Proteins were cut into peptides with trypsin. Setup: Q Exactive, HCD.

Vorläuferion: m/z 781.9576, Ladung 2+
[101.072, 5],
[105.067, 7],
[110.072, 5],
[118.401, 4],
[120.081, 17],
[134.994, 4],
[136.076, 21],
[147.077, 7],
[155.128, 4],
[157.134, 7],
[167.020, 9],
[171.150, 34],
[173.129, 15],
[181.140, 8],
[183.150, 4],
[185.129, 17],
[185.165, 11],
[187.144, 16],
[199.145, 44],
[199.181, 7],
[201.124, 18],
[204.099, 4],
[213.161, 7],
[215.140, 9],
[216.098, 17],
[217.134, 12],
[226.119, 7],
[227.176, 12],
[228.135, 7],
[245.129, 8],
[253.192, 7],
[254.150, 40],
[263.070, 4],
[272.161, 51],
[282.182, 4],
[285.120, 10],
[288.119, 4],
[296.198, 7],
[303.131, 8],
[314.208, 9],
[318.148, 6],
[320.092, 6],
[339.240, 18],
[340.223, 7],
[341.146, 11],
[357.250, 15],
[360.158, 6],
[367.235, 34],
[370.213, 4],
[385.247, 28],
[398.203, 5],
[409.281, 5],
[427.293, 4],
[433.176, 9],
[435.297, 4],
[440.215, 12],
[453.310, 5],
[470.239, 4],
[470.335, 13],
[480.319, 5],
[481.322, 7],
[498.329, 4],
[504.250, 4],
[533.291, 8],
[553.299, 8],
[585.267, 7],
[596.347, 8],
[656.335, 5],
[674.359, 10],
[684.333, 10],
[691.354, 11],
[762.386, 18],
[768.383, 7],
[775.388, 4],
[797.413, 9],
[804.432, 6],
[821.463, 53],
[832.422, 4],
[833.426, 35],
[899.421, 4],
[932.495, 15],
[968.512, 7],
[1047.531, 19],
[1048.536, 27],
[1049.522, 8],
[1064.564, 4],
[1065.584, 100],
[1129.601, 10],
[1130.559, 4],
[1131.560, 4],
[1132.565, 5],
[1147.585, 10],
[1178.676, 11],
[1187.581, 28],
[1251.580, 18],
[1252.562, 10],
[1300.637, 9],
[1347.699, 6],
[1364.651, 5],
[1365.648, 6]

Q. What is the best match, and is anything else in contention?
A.
  LASLLPFPQDVINK[+8.0142] - 0.99

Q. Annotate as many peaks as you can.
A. 155.128 y1; 481.322 y4; 596.347 y5; 821.463 y7; 968.512 y8; 1065.584 y9; 533.291 y9^2; 1178.676 y10; 185.129 b2; 272.161 b3; 385.247 b4; 498.329 b5; 804.432 y7-NH3; 1048.536 y9-NH3; 254.150 b3-H2O; 367.235 b4-H2O; 480.319 b5-H2O; 1064.564 b10-H2O; 157.134 a2; 357.250 a4; 470.335 a5; 296.198 internal SLL-H2O; 314.208 internal SLL; 341.146 internal PQD; 440.215 internal PQDV; 470.239 internal PFPQ; 553.299 internal PQDVI; 585.267 internal PFPQD; 684.333 internal PFPQDV; 101.072 imm. Q; 120.081 imm. F

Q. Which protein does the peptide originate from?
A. Aryl hydrocarbon receptor (AHR, P35869), residues 50 to 63.

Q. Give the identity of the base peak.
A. The peak at m/z 1065.584 is y9: the last 9 residues (PFPQDVINK), charge 1+.

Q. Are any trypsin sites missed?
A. No, none.

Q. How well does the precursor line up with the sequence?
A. From the calculated m/z, 781.9552, an error of +3.0 ppm follows.